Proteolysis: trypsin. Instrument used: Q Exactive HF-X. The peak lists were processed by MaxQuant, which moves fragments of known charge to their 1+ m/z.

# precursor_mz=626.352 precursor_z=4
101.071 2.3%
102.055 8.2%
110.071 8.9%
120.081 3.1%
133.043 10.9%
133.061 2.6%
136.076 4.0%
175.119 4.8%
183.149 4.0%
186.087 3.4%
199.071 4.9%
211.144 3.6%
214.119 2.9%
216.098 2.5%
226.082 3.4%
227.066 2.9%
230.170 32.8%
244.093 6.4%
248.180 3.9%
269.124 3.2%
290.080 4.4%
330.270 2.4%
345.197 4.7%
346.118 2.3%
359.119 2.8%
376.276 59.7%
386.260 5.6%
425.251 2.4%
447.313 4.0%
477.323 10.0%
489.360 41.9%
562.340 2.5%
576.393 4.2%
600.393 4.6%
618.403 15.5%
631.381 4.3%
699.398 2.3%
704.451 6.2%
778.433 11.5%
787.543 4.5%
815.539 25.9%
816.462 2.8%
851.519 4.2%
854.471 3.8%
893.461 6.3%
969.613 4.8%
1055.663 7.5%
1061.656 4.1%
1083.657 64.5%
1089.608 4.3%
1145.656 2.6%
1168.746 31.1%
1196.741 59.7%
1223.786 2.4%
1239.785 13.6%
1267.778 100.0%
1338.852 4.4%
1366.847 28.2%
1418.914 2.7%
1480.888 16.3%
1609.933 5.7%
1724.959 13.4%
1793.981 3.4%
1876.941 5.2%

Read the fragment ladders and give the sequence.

Precursor m/z 626.352 at 4+ works out to 2501.379 Da neutral mass.

y ions, from the C-terminus, starting at water plus a proton (19.018):
y1 376.276: +357.258 = K(+229.16)
y2 489.360: +113.084 = L/I
y3 618.403: +129.043 = E
y4 778.433: +160.030 = C(+57.02)
y5 893.461: +115.028 = D
Mass difference, last y ion to MH+: 1608.93 = residues not identified by this step

b-ion ladder, read starting at the N-terminus, from a single proton (1.007):
b1 345.197: +344.190 = D with the terminal +229.16
b3 815.539: +470.342 = a gap (could be K(+229.16) + L/I, in either order)
b5 969.613: +154.074 = a gap (could be G + P, in either order)
b6 1083.657: +114.044 = N
b7 1196.741: +113.084 = L/I
b8 1267.778: +71.037 = A
b9 1366.847: +99.069 = V
b10 1480.888: +114.041 = N
b11 1609.933: +129.045 = E
b12 1724.959: +115.026 = D

These steps get as far as (tmt)-D{470.342}{154.074}NLAVNEDC(cam)ELK(tmt), leaving the gaps open. Mass does not tell L from I, so L stands for either.

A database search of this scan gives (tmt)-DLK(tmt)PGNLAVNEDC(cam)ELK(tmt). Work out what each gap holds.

- LK(tmt): calculated 470.342, observed 470.342
- PG: calculated 154.074, observed 154.074
Total: 2501.377 Da calculated, 2501.379 Da from the precursor.

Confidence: very high, 99%
Peaks accounted for: 376.276 y1 | 489.360 y2 | 618.403 y3 | 778.433 y4 | 893.461 y5 | 345.197 b1 | 815.539 b3 | 969.613 b5 | 1083.657 b6 | 1196.741 b7 | 1267.778 b8 | 1366.847 b9 | 1480.888 b10 | 1609.933 b11 | 1724.959 b12 | 600.393 y3-H2O | 854.471 b12-NH3 2+ | 787.543 a3 | 1055.663 a6 | 1168.746 a7 | 1239.785 a8 | 1338.852 a9 | 214.119 internal VN | 216.098 internal NE-CO | 226.082 internal NE-H2O | 244.093 internal NE | 269.124 internal PGN | 290.080 internal C(cam)E | 359.119 internal NED | 102.055 imm(E) | 133.043 imm(C(cam)) | 230.170 whole tag